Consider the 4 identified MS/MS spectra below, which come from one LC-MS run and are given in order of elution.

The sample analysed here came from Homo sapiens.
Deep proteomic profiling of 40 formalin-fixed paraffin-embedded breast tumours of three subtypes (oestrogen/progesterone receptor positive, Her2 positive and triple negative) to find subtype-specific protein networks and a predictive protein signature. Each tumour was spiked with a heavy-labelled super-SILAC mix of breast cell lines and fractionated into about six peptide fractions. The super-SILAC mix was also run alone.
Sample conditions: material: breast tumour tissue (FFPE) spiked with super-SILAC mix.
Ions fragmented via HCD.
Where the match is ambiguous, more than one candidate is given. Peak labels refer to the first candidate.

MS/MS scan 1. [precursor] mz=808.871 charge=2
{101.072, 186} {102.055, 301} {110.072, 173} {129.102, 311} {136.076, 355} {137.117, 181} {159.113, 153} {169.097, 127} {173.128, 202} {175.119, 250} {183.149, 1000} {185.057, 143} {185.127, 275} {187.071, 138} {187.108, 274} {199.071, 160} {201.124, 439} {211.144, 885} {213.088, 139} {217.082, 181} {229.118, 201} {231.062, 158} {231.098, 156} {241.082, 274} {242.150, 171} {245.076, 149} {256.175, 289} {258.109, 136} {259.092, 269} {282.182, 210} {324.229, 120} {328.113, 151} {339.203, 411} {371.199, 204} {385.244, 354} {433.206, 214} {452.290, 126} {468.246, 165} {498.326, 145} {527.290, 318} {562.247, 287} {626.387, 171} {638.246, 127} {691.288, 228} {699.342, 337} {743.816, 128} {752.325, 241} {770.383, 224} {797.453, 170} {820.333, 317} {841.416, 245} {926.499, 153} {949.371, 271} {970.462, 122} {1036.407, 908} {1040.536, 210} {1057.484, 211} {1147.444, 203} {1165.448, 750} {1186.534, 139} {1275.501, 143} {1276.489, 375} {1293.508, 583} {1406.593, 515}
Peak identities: y3 433.206 | y4 562.247 | y5 691.288 | y6 820.333 | y7 949.371 | y8 1036.407 | y9 1165.448 | y10 1293.508 | y11 1406.593 | y12^2 752.325 | b2 211.144 | b3 324.229 | b4 452.290 | y2-H2O 259.092 | y9-H2O 1147.444 | y10-H2O 1275.501 | y10-NH3 1276.489 | y10-H2O^2 638.246 | y12-NH3^2 743.816 | a2 183.149 | int. ES-H2O 199.071 | int. ES 217.082 | int. LQ 242.150 | int. QE 258.109 | int. PLQ 339.203 | int. PLQE 468.246 | Q immonium 101.072 | E immonium 102.055
Assignment: LPLQESEEEEREE
ID confidence: confident
Other contenders: none found
Modifications: none | Bonds covered: 10 of 12 | Taxon: Homo sapiens

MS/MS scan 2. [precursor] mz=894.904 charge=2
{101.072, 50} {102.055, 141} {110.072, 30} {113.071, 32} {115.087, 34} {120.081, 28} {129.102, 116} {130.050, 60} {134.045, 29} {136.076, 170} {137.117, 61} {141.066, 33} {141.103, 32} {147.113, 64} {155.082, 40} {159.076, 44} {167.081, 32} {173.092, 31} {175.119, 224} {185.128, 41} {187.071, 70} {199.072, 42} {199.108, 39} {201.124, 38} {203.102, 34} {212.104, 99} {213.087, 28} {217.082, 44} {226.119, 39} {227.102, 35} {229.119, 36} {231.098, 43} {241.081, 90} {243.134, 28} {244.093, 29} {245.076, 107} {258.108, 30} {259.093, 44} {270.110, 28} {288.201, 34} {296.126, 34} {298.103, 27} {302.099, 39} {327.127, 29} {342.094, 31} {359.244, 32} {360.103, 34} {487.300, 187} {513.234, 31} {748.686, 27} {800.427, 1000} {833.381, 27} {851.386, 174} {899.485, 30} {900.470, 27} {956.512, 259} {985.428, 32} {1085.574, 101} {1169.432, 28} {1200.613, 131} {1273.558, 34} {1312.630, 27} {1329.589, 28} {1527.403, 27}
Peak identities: y1 175.119 | y2 288.201 | y3 359.244 | y4 487.300 | y7 800.427 | y8 899.485 | y9 956.512 | y10 1085.574 | b2 159.076 | b2-H2O 141.066 | b3-H2O 212.104 | b4-H2O 327.127 | int. TA-H2O 155.082 | int. TA 173.092 | int. AI 185.128 | int. AD 187.071 | int. TD-H2O 199.072 | int. PT 199.108 | int. TD 217.082 | int. DQ 244.093 | int. DE 245.076 | int. ADD 302.099 | int. DDE-H2O 342.094 | int. DDE 360.103 | int. PTDQA 513.234 | Q immonium 101.072 | E immonium 102.055
Assignment: GTADDEDEGVPTDQAIR
ID confidence: confident
Other contenders: none found
Modifications: none | Bonds covered: 9 of 16 | Taxon: Homo sapiens

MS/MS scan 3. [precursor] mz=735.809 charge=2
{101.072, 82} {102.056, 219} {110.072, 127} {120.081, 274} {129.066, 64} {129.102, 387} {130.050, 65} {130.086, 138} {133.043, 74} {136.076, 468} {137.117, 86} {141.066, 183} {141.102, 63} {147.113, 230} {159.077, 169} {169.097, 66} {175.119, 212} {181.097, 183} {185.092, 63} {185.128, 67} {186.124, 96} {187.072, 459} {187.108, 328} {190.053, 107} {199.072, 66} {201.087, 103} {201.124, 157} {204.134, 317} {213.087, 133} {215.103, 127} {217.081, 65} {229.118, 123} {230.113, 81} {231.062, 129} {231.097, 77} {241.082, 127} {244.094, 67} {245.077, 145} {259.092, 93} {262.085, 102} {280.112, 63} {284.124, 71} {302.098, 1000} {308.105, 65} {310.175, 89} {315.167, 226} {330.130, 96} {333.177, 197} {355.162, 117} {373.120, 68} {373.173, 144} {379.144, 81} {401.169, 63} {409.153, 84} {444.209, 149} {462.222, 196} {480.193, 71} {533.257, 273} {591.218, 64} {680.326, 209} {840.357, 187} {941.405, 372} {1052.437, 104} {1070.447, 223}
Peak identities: y1 147.113 | y2 204.134 | y3 333.177 | y4 462.222 | y5 533.257 | y6 680.326 | y7 840.357 | y8 941.405 | y9 1070.447 | b3 401.169 | y1-H2O 129.102 | y1-NH3 130.086 | y2-H2O 186.124 | y2-NH3 187.108 | y3-H2O 315.167 | y4-H2O 444.209 | y9-H2O 1052.437 | a1 130.050 | a2 245.077 | a3 373.173 | int. AEE 330.130 | int. C[Carbamidomethyl]FA 379.144 | int. TC[Carbamidomethyl]F 409.153 | int. TC[Carbamidomethyl]FA 480.193 | E immonium 102.056 | F immonium 120.081 | C(cam) immonium 133.043
Assignment: [Acetyl]-DDKETC[Carbamidomethyl]FAEEGK
ID confidence: fairly confident
Other contenders: DDK[Acetyl]ETC[Carbamidomethyl]FAEEGK, doubtful
The site of the modification is ambiguous.
Modifications: acetylation on the N-terminus and carbamidomethylation on C6 | Bonds covered: 9 of 11 | Taxon: Homo sapiens

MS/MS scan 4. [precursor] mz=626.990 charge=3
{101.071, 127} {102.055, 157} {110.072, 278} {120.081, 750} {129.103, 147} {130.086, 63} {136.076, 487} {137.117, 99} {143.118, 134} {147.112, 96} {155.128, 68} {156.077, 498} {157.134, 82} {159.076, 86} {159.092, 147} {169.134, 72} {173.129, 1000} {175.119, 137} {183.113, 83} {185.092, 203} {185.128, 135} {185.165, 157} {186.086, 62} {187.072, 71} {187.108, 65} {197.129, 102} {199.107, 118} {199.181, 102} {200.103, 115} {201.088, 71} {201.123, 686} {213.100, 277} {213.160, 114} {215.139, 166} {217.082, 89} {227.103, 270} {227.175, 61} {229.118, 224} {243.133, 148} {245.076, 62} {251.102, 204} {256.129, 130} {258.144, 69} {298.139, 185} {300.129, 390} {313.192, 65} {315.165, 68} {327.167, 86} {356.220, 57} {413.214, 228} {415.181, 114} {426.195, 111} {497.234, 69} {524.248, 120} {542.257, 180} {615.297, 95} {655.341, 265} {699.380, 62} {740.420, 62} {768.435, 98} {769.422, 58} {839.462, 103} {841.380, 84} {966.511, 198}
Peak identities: y1 156.077 | y2 213.100 | y3 300.129 | y4 413.214 | y5 542.257 | y6 655.341 | y8 839.462 | b2 201.123 | b6 615.297 | y5-H2O 524.248 | b2-H2O 183.113 | a2 173.129 | int. AL-CO 157.134 | int. DA-CO 159.076 | int. AL 185.128 | int. DA 187.072 | int. PE-CO 199.107 | int. IL-CO 199.181 | int. AQ 200.103 | int. EA 201.088 | int. LE-CO 215.139 | int. PE 227.103 | int. IL 227.175 | int. LD 229.118 | int. LE 243.133 | int. ISG 258.144 | int. PEA 298.139 | int. LLE 356.220 | int. LDAD 415.181 | int. PEAQ 426.195 | int. PEAQA 497.234 | Q immonium 101.071 | E immonium 102.055 | H immonium 110.072
Assignment: SILDADPEAQALLEISGH
ID confidence: confident
Other contenders: none found
Modifications: none | Bonds covered: 9 of 17 | Taxon: Homo sapiens